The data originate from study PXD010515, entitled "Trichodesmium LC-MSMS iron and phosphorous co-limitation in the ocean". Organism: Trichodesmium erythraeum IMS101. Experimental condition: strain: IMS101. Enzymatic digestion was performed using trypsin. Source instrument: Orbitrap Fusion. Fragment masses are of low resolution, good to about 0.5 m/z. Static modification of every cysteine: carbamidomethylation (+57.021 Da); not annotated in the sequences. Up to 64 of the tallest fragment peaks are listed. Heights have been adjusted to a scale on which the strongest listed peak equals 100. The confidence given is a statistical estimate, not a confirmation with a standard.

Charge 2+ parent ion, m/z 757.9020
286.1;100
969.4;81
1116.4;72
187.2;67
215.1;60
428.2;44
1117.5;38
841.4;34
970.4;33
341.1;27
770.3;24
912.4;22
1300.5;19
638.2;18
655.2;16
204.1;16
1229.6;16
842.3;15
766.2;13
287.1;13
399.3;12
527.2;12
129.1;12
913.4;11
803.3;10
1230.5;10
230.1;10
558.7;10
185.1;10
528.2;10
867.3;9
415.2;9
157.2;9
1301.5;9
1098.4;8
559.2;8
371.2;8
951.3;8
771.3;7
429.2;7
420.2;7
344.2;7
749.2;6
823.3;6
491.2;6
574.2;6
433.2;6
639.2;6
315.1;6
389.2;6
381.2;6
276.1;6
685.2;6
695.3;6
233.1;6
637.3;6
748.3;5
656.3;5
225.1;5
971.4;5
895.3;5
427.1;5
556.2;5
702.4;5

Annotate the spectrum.
y2 (204.1), y3 (341.1), y4 (428.2), y5 (527.2), y6 (655.2), y7 (770.3), y8 (841.4), y9 (912.4), y10 (969.4), y11 (1116.4), y11++ (558.7), y12 (1229.6), y13 (1300.5), b2 (215.1), b3 (286.1), b4 (399.3), y1-H2O (129.1), y6-H2O (637.3), y6-NH3 (638.2), y8-H2O (823.3), y9-NH3 (895.3), y11-H2O (1098.4), b4-H2O (381.2), a2 (187.2), a4 (371.2), y4 isotope (429.2), y6-NH3 isotope (639.2), y7 isotope (771.3), y9 isotope (913.4), y10 isotope (970.4), y11 isotope (1117.5), y12 isotope (1230.5), y13 isotope (1301.5)

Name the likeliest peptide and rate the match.
TIALFGAADQVSHGK (prob. 0.99)